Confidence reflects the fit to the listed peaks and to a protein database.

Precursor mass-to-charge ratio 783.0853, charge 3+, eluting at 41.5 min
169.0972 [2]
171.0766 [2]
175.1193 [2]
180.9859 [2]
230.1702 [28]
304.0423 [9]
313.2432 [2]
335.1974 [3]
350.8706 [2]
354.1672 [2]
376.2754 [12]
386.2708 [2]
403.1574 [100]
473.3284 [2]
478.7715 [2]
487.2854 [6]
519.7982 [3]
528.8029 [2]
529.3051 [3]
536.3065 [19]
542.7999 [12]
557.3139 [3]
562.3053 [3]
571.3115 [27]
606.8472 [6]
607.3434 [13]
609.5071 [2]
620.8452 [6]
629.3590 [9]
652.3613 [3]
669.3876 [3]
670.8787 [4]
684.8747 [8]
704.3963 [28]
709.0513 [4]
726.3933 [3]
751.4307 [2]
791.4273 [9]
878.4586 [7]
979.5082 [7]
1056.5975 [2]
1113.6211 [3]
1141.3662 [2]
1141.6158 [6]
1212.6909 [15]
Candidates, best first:
1. (+229.16)-RGPEVTSQGVQTSSPAC(+57.02)K(+229.16)	0.99
Mods: a TMT 6/10/11-plex tag on the N-terminus, carbamidomethylation on C17 and a TMT 6/10/11-plex tag on K18; Molecular formula: C92[13C]8H169N27[15N]2O33S; Monoisotopic mass: 2346.2367 Da; Error: -1.1 ppm; Bond coverage: 13 of 17; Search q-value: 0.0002; Precursor neutral mass: 2346.234 Da
Annotated peaks:
- 169.0972: PA internal
- 230.1702: intact tag
- 335.1974: b_4++
- 376.2754: y_1
- 386.2708: b_1
- 478.7715: b_7++
- 536.3065: y_2
- 542.7999: b_8++
- 562.3053: b_9-H2O++
- 571.3115: b_9++
- 607.3434: y_3
- 620.8452: b_10++
- 652.3613: b_4-NH3
- 669.3876: b_4
- 684.8747: b_11++
- 704.3963: y_4
- 726.3933: b_12-H2O++
- 751.4307: b_5-NH3
- 791.4273: y_5
- 878.4586: y_6
- 979.5082: y_7
- 1113.6211: a_9
- 1141.6158: b_9

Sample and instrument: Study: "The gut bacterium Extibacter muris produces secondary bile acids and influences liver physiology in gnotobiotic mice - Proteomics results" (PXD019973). Sample from Mus musculus. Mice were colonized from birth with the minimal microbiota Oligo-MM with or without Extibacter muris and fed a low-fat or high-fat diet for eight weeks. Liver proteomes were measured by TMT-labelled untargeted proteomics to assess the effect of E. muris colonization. The protease used was trypsin. Note that the instrument was Q Exactive HF.